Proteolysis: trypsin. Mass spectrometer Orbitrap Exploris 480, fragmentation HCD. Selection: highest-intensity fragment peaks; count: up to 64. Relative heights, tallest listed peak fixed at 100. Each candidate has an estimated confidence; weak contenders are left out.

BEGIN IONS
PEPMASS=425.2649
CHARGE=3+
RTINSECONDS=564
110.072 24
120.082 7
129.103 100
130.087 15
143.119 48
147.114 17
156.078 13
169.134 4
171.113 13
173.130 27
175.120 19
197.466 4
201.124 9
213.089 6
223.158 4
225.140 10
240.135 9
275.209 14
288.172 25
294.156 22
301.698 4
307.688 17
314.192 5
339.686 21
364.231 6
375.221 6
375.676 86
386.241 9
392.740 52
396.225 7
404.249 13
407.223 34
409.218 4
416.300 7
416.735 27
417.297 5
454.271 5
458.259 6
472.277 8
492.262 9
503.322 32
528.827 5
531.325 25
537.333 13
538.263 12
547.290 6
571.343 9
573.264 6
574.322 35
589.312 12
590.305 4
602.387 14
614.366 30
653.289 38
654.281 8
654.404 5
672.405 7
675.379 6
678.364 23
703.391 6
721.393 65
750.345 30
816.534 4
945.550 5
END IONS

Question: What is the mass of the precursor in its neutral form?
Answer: That works out to 1272.773 Da: (m/z − 1.00728) × 3.

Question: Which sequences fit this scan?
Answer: TVKELTVVEKK
Certainty: confident
Lower-ranked matches: n/a

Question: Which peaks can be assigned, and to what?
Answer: 147.114 (y1), 275.209 (y2), 404.249 (y3), 503.322 (y4), 602.387 (y5), 301.698 (y5^2+), 816.534 (y7), 945.550 (y8), 537.333 (y9^2+), 201.124 (b2), 458.259 (b4), 571.343 (b5), 672.405 (b6), 386.241 (b7^2+), 129.103 (y1-18), 130.087 (y1-17), 528.827 (y9-17^2+), 173.130 (a2)
Probably mixed in: VPDEYAR, charge 2, m/z 425.21; its peaks: 175.120 (y1), 409.218 (y3), 538.263 (y4), 653.289 (y5), 750.345 (y6)